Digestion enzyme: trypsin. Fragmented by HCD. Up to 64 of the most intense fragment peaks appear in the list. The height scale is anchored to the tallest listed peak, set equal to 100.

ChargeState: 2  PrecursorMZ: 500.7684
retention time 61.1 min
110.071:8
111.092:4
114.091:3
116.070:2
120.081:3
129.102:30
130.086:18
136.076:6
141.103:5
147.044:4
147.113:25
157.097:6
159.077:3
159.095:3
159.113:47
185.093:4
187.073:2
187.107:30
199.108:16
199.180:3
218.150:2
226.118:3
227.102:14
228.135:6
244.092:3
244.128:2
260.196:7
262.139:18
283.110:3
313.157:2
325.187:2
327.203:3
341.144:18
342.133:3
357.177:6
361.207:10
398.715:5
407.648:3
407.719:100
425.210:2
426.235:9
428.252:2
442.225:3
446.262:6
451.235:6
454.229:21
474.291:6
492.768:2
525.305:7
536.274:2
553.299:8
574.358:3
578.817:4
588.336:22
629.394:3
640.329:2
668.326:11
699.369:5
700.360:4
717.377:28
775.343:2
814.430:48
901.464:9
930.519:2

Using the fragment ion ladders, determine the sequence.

At charge 2+, a precursor m/z of 500.7684 gives a neutral mass of 999.522 Da.

y ions in order from the C-terminus, measured from water plus a proton (19.018):
y1 147.113: +128.095 = K
y2 262.139: +115.026 = D
y3 361.207: +99.068 = V
y4 474.291: +113.084 = L/I
y5 588.336: +114.045 = N
y6 717.377: +129.041 = E
y7 814.430: +97.053 = P
y8 901.464: +87.034 = S
From the end of the y ladder to the whole peptide (MH+): 99.07 = V

b series, N-terminal end first, starting from the mass of a proton (1.007):
b2 187.107: +186.100 = a gap that fits S + V (order open)
b 640.329: +453.222 = an unassigned stretch
Spacing between the final b ion and MH+ minus water: 342.19 = a gap that fits R + W (order open)

The peptide comes out as VSPENLVDK, calculated mass 999.524 Da. Caveat: nothing in these steps tells L from I.

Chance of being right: 0.99
Identified fragments: 129.102 is y1-H2O, 130.086 is y1-NH3, 147.113 is y1, 157.097 is internal SP-CO, 159.113 is a2, 185.093 is internal SP, 187.107 is b2, 199.108 is internal PE-CO, 227.102 is internal PE, 228.135 is internal NL, 244.092 is internal EN, 244.128 is y2-H2O, 262.139 is y2, 327.203 is internal NLV, 341.144 is internal PEN, 357.177 is internal ENL, 361.207 is y3, 398.715 is y7-H2O++, 407.719 is y7++, 442.225 is y8-H2O++, 451.235 is y8++, 454.229 is internal PENL, 474.291 is y4, 553.299 is internal PENLV, 588.336 is y5, 640.329 is b6, 668.326 is internal PENLVD, 699.369 is y6-H2O, 717.377 is y6, 814.430 is y7, 901.464 is y8